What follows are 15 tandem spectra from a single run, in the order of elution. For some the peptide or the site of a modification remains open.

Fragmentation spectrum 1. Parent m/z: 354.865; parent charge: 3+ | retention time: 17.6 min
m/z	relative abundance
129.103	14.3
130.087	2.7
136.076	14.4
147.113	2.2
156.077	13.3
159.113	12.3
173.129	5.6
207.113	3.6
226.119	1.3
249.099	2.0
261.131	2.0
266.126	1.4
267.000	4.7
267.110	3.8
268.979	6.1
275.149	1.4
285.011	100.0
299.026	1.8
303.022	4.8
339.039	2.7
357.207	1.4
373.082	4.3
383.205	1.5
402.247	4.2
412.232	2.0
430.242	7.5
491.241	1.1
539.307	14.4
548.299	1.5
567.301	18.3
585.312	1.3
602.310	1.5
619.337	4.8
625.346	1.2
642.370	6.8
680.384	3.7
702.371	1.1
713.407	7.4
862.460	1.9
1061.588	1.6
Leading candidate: RVSSHLVQH
Estimated confidence: confident, 99%
Other contenders: none found
Bond coverage: 4 of 8; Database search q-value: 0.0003
Fragment assignments: 567.301 [b5] | 539.307 [a5] | 156.077 [y1] | 430.242 [b4] | 402.247 [a4] | 267.110 [y2-NH3] | 680.384 [b6] | 207.113 [b4-NH3++] | 412.232 [b4-H2O] | 383.205 [y3] | 266.126 [y2-H2O] | 275.149 [b5-H2O++] | 702.371 [y6-H2O]

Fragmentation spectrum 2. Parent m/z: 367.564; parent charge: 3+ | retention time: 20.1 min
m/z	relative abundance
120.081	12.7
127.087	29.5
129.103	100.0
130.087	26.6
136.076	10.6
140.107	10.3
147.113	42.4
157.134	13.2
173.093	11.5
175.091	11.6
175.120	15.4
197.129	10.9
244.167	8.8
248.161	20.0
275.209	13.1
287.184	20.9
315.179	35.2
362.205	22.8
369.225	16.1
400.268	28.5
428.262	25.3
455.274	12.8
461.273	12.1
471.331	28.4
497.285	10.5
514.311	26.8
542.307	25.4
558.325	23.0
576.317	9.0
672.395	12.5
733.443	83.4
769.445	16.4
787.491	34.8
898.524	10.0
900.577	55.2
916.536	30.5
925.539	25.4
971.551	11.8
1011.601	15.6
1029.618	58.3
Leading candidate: RSALPTKTVK
Estimated confidence: likely, 80%
Other contenders: none found
Fragment assignments: 129.103 [y1-H2O] | 147.113 [y1] | 315.179 [b3] | 400.268 [a4] | 130.087 [y1-NH3] | 428.262 [b4] | 287.184 [a3] | 369.225 [b7-NH3++]

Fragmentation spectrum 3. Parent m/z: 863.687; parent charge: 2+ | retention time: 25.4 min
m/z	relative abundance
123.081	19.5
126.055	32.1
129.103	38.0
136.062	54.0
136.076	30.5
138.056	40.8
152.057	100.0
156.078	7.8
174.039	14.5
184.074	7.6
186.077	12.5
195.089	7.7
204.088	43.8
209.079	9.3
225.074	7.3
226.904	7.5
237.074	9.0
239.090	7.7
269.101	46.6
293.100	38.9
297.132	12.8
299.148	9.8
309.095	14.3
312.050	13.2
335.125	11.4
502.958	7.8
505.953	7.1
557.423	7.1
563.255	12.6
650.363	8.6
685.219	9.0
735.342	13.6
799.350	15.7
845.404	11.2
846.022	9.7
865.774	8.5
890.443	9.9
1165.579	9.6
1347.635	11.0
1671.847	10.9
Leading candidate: no confident match

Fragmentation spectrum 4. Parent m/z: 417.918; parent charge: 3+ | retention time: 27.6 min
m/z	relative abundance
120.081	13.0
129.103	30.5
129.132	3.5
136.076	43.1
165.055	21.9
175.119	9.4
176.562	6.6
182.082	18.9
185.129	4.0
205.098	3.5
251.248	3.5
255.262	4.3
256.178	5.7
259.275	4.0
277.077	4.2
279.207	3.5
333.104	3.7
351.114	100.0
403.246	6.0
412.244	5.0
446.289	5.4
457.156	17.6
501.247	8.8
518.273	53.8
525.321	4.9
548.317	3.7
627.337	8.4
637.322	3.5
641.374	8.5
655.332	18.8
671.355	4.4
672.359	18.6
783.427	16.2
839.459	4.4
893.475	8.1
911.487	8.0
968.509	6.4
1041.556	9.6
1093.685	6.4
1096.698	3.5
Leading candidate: RLNARPGVGGVR
Estimated confidence: probable, 90%
Other contenders: none found
Bond coverage: 3 of 11; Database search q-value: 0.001
Fragment assignments: 175.119 [y1] | 641.374 [y7] | 412.244 [p-NH3+++] | 548.317 [y11++]
Probably mixed in: RVFDHKQGTY, 3+, precursor 417.55. Ions: 182.082 [y1] | 256.178 [b2] | 403.246 [b3] | 518.273 [b4] | 655.332 [b5] | 783.427 [b6] | 911.487 [b7] | 968.509 [b8]

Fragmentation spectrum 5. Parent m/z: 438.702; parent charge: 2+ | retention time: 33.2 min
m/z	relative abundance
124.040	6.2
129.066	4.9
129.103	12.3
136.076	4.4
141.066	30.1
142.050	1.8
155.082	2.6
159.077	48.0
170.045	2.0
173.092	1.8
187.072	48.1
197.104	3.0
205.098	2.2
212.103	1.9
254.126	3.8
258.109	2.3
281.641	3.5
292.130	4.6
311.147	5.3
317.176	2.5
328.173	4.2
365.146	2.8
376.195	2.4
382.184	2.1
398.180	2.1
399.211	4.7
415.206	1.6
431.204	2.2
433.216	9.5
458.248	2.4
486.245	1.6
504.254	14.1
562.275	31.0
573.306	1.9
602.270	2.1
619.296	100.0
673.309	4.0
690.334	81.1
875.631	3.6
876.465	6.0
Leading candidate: none found

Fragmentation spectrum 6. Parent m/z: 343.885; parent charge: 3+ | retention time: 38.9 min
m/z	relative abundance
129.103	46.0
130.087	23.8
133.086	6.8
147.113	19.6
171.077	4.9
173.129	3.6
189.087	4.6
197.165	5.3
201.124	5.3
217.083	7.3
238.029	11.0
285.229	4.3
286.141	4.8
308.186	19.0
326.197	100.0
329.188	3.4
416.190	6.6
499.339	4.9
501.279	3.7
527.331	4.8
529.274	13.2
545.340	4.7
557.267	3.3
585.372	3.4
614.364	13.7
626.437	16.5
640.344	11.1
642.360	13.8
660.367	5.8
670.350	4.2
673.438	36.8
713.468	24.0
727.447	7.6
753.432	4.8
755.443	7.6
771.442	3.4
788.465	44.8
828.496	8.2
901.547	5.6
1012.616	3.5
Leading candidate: KLDGSRLIK
Estimated confidence: probable, 85%
Other contenders: KLDGRSLIK (unlikely, 15%)
Bond coverage: 5 of 8; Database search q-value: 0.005
Fragment assignments (first sequence): 129.103 [y1-H2O] | 788.465 [y7] | 673.438 [y6] | 130.087 [y1-NH3] | 147.113 [y1] | 640.344 [b6-NH3] | 416.190 [internal DGSR] | 901.547 [y8] | 753.432 [b7-NH3] | 286.141 [internal LDG] | 771.442 [y7-NH3] | 329.188 [b6++]

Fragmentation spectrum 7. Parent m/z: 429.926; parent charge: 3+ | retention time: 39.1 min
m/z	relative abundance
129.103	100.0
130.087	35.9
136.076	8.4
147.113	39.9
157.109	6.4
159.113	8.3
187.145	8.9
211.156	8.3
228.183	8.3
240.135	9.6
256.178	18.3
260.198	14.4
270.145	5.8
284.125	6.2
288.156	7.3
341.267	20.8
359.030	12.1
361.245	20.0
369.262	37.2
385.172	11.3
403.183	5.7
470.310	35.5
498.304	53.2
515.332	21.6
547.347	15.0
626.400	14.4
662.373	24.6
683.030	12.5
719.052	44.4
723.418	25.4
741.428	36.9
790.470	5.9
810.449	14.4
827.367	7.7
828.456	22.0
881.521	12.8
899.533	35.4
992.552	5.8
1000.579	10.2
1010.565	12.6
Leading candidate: RVLEKDSVTLK
Estimated confidence: confident, 99%
Other contenders: none found
Bond coverage: 9 of 10; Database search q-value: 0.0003
Fragment assignments: 129.103 [y1-H2O] | 498.304 [b4] | 147.113 [y1] | 369.262 [b3] | 741.428 [b6] | 130.087 [y1-NH3] | 470.310 [a4] | 723.418 [b6-H2O] | 662.373 [y6] | 828.456 [b7] | 341.267 [a3] | 361.245 [y3] | 256.178 [b2] | 547.347 [y5] | 810.449 [b7-H2O] | 626.400 [b5] | 260.198 [y2] | 1010.565 [b9-H2O] | 228.183 [a2] | 288.156 [internal SVT] | 790.470 [y7] | 270.145 [internal SVT-H2O] | 403.183 [internal DSVT]

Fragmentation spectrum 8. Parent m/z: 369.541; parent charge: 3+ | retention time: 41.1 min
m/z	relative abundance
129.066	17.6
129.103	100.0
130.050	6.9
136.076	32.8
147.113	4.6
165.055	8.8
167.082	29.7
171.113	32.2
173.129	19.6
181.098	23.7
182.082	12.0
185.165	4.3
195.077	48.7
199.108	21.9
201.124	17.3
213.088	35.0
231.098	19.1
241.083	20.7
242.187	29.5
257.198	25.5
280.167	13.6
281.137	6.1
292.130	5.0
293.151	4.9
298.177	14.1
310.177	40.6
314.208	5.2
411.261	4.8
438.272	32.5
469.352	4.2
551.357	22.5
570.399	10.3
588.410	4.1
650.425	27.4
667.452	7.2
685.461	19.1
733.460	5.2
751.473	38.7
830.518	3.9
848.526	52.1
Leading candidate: EEPTVIKKY
Estimated confidence: confident, 99%
Other contenders: none found
Bond coverage: 7 of 8; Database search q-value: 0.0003
Fragment assignments: 848.526 [y7] | 310.177 [y2] | 751.473 [y6] | 136.076 [imm(Y)] | 438.272 [y3] | 650.425 [y5] | 551.357 [y4] | 241.083 [b2-H2O] | 231.098 [a2] | 298.177 [internal PTV] | 280.167 [internal PTV-H2O] | 182.082 [y1] | 667.452 [internal PTVIKK] | 733.460 [y6-H2O] | 314.208 [internal TVI] | 293.151 [y2-NH3] | 411.261 [internal PTVI] | 469.352 [internal VIKK] | 830.518 [y7-H2O]

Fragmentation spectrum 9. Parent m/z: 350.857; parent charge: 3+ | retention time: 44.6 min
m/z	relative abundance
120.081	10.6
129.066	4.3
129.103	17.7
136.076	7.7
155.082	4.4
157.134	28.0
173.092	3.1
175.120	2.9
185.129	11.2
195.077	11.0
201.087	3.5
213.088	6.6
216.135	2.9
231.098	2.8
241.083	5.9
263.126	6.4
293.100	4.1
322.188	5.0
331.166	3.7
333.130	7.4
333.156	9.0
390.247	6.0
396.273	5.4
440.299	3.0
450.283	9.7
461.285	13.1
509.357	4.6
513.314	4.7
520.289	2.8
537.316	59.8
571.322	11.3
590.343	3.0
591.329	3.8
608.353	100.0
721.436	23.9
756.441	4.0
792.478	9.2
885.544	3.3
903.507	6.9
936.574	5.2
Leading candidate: EEALASKRF
Estimated confidence: confident, 99%
Other contenders: none found
Bond coverage: 6 of 8; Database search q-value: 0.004
Fragment assignments: 608.353 [y5] | 537.316 [y4] | 157.134 [internal AL-CO] | 721.436 [y6] | 185.129 [internal AL] | 120.081 [imm(F)] | 450.283 [y3] | 792.478 [y7] | 903.507 [y8-H2O] | 241.083 [b2-H2O] | 322.188 [y2] | 591.329 [y5-NH3] | 201.087 [internal EA] | 173.092 [internal EA-CO] | 590.343 [y5-H2O] | 216.135 [internal SK] | 520.289 [y4-NH3] | 231.098 [a2]

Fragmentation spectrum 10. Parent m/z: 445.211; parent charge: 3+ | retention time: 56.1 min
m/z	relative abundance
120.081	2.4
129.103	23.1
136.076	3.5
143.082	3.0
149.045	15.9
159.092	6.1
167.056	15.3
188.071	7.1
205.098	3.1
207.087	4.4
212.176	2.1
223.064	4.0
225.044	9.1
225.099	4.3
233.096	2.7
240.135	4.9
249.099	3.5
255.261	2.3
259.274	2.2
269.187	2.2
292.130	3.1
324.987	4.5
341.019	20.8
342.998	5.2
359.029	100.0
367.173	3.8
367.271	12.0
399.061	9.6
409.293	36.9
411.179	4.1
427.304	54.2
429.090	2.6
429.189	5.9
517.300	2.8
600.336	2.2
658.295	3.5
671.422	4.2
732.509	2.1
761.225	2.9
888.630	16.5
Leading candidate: MEKSSLTQHSW
Estimated confidence: probable, 90%
Other contenders: none found
Bond coverage: 4 of 10; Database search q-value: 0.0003
Fragment assignments: 159.092 [imm(W)] | 429.189 [y3] | 411.179 [y3-H2O] | 658.295 [y5] | 292.130 [y2] | 205.098 [y1] | 233.096 [a2]

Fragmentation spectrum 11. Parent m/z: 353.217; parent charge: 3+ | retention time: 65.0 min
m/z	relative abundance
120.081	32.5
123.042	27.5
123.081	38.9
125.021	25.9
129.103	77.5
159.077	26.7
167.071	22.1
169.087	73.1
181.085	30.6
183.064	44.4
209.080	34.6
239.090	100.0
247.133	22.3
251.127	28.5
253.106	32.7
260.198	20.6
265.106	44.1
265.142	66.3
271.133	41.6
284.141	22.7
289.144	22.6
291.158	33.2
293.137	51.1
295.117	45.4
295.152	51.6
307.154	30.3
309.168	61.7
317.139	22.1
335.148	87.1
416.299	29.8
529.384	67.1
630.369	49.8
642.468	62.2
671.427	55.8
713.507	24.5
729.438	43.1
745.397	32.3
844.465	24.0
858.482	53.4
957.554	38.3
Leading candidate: QESALIRKL
Estimated confidence: probable, 90%
Other contenders: none found
Bond coverage: 5 of 8; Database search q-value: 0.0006
Fragment assignments: 529.384 [y4] | 642.468 [y5] | 416.299 [y3] | 713.507 [y6] | 260.198 [y2]

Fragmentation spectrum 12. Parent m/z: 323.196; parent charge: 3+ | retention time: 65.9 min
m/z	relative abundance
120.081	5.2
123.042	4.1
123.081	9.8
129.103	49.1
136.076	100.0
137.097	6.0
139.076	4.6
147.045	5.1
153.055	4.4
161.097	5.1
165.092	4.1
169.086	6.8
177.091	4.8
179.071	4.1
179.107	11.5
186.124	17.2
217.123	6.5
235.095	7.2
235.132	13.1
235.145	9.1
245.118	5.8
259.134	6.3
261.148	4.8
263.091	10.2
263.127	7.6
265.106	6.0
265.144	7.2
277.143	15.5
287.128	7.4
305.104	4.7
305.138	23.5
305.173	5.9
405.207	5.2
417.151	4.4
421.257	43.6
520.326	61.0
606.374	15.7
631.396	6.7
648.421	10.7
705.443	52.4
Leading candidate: YVGKVFRV
Estimated confidence: probable, 95%
Other contenders: none found
Bond coverage: 4 of 7; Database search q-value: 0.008
Fragment assignments: 136.076 [imm(Y)] | 520.326 [y4] | 705.443 [y6] | 421.257 [y3] | 186.124 [internal GK] | 648.421 [y5] | 235.145 [a2] | 631.396 [y5-NH3] | 120.081 [imm(F)]

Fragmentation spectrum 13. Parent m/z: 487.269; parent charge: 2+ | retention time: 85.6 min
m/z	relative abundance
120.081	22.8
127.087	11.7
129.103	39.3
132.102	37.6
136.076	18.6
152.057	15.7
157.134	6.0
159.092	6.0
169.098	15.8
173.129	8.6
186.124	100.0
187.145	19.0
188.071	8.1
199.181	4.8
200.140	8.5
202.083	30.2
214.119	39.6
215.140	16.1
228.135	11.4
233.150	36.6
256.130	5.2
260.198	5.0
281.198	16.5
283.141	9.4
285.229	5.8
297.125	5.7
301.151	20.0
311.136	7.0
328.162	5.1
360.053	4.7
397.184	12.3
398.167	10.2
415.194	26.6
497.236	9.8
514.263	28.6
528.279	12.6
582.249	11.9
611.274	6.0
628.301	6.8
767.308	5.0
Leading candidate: NVSNVNLTL
Estimated confidence: confident, 99%
Other contenders: none found
Bond coverage: 7 of 8; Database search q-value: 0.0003
Fragment assignments: 186.124 [a2] | 214.119 [b2] | 132.102 [y1] | 233.150 [y2] | 202.083 [internal SN] | 514.263 [b5] | 415.194 [b4] | 301.151 [b3] | 215.140 [y2-H2O] | 397.184 [b4-H2O] | 228.135 [internal NL] | 398.167 [b4-NH3] | 497.236 [b5-NH3] | 283.141 [b3-H2O] | 200.140 [internal NL-CO] | 628.301 [b6] | 328.162 [internal NVN]

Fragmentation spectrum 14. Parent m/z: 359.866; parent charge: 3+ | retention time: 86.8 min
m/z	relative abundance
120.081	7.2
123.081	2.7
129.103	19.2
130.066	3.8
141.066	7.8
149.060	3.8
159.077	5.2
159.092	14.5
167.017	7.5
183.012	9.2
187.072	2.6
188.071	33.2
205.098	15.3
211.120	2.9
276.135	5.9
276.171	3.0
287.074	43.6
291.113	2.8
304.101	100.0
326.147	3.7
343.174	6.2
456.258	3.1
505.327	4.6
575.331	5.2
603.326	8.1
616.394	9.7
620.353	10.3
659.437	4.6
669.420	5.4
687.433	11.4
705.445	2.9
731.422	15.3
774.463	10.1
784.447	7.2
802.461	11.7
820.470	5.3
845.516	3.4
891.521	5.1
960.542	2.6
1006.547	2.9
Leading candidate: DARIFKAWA
Estimated confidence: probable, 90%
Other contenders: none found
Bond coverage: 6 of 8
Fragment assignments: 731.422 [b6] | 159.092 [imm(W)] | 802.461 [b7] | 774.463 [a7] | 603.326 [b5] | 120.081 [imm(F)] | 784.447 [b7-H2O] | 343.174 [b3] | 276.135 [y2] | 575.331 [a5] | 159.077 [a2] | 891.521 [y7] | 326.147 [b3-NH3] | 456.258 [b4] | 187.072 [b2]

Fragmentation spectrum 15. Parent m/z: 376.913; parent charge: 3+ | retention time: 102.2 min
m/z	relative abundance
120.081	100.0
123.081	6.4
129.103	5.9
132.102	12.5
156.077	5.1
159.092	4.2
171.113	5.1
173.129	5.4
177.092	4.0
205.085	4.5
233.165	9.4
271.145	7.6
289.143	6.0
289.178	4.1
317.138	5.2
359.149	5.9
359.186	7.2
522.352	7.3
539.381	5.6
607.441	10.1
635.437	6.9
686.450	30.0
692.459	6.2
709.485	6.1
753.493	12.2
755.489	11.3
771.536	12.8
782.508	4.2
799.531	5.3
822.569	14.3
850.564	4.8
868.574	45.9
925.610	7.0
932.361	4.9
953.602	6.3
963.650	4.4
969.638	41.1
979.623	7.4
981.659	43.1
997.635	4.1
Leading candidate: FLLRRIPTL
Estimated confidence: confident, 99%
Other contenders: none found
Bond coverage: 6 of 8; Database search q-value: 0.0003
Fragment assignments: 120.081 [imm(F)] | 868.574 [y7] | 981.659 [y8] | 969.638 [a8] | 686.450 [b5] | 771.536 [a6] | 132.102 [y1] | 755.489 [y6] | 233.165 [a2] | 979.623 [b8-H2O] | 539.381 [internal LLRR] | 799.531 [b6] | 850.564 [y7-H2O] | 963.650 [y8-H2O] | 782.508 [b6-NH3] | 997.635 [b8]

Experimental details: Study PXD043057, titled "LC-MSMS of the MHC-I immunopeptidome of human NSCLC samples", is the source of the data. Sample from Homo sapiens. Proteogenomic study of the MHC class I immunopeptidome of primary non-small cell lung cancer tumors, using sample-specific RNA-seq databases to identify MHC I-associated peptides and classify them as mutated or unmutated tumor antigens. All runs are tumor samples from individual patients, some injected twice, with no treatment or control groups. The sample: material: lung tumor tissue; clinical group: non-small cell lung carcinoma; extract: MHC class I immunoprecipitation (W6/32), eluted peptides. The peptides were analyzed without enzymatic digestion. Acquired on orbitrap.